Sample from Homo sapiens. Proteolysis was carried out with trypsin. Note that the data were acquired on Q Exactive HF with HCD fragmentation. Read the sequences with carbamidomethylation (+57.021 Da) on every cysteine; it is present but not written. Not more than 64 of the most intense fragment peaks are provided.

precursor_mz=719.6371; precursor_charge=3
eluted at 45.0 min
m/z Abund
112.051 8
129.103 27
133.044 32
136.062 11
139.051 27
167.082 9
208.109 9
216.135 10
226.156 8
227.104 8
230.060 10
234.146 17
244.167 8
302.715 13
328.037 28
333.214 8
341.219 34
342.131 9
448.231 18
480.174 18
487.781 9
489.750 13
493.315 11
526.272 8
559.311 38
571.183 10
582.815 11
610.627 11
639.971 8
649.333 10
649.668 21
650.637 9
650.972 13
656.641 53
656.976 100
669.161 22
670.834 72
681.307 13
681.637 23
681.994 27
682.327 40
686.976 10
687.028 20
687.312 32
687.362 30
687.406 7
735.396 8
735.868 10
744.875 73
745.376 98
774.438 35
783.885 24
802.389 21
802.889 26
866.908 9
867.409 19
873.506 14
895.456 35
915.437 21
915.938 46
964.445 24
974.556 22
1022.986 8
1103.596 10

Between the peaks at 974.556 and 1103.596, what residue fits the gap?
That is a gap of 129.040, so it matches glutamate (E) (residue mass 129.043).

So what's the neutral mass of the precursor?
2155.889 Da, found by subtracting 1.00728 from the m/z and multiplying the difference by 3.

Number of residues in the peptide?
18 residues.

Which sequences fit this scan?
CS[+79.9663]PEDPCQETVSKPEVSK (confidence 0.99)

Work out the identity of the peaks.
129.103: y(1)-18, 133.044: a(1), 216.135: y(2)-18, 230.060: b(2)-98, 234.146: y(2), 328.037: b(2), 333.214: y(3), 342.131: int PED, 487.781: y(9)^2, 559.311: y(5), 571.183: b(5)-98, 610.627: y(16)^3, 669.161: b(5), 686.976: p-98^3, 687.406: y(6), 735.868: y(13)-18^2, 744.875: y(13)^2, 745.376: y(13)^2+i, 774.438: y(7), 802.389: y(14)^2, 802.889: y(14)^2+i, 866.908: y(15)^2, 867.409: y(15)^2+i, 873.506: y(8), 915.437: y(16)^2, 974.556: y(9), 1103.596: y(10)